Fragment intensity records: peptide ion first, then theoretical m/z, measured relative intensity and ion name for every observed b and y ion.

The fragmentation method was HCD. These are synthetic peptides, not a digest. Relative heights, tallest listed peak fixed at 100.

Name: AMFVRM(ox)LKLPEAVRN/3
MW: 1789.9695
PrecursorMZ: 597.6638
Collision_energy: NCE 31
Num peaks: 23
133.061 5 y1
203.085 8 b2
343.185 53 y6++
350.153 4 b3
388.230 2 y3
399.727 11 y7++
459.267 11 y4
497.272 6 b8++
553.814 44 b9++
588.310 10 y5
602.341 1 b10++
605.323 1 b5
666.862 1 b11++
685.363 100 y6
721.419 3 y12++
752.358 2 b6
794.953 11 y13++
798.447 14 y7
860.473 2 y14++
865.442 13 b7
926.542 2 y8
993.537 9 b8
1106.621 7 b9

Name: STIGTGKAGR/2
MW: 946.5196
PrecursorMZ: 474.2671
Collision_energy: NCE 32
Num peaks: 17
175.119 17 y1
189.087 23 b2
232.140 2 y2
244.651 2 y5++
295.174 6 y6++
303.178 8 y3
323.685 25 y7++
359.193 2 b4
380.227 42 y8++
430.751 10 y9++
431.272 5 y4
488.294 25 y5
589.342 22 y6
646.363 100 y7
716.394 2 b8
759.447 33 y8
773.415 3 b9

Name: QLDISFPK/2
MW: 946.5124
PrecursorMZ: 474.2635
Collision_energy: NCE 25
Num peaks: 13
147.113 6 y1
242.150 9 b2
244.166 65 y2
296.179 2 y5++
353.692 4 y6++
357.177 2 b3
391.234 19 y3
410.234 2 y7++
478.266 100 y4
591.350 22 y5
706.377 69 y6
801.414 1 b7
819.461 8 y7

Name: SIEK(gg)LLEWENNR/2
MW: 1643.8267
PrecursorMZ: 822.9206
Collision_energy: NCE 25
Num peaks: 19
175.119 15 y1
201.123 10 b2
330.166 6 b3
403.205 21 y3
532.247 38 y4
572.304 20 b4
658.341 21 y9++
685.388 33 b5
718.327 74 y5
722.863 57 y10++
798.472 33 b6
847.369 92 y6
927.515 34 b7
960.453 100 y7
1073.537 65 y8
1113.594 22 b8
1242.636 17 b9
1315.675 14 y9
1444.718 10 y10

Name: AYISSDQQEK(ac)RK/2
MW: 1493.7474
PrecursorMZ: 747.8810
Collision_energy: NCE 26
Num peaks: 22
147.113 2 y1
235.108 64 b2
303.214 10 y2
348.192 23 b3
429.743 8 y6++
435.224 13 b4
473.319 12 y3
487.257 2 y7++
530.773 16 y8++
574.289 74 y9++
602.362 10 y4
630.831 100 y10++
637.283 14 b6
674.828 4 b11++
712.362 26 y11++
730.421 16 y5
858.479 45 y6
973.506 17 y7
1060.538 36 y8
1147.570 88 y9
1260.654 19 y10
1348.649 3 b11

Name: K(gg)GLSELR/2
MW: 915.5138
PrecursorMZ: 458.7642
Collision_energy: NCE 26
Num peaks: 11
175.119 16 y1
288.203 50 y2
300.167 15 b2
413.251 29 b3
417.246 13 y3
500.283 7 b4
504.278 64 y4
617.362 65 y5
629.325 20 b5
674.383 100 y6
742.409 6 b6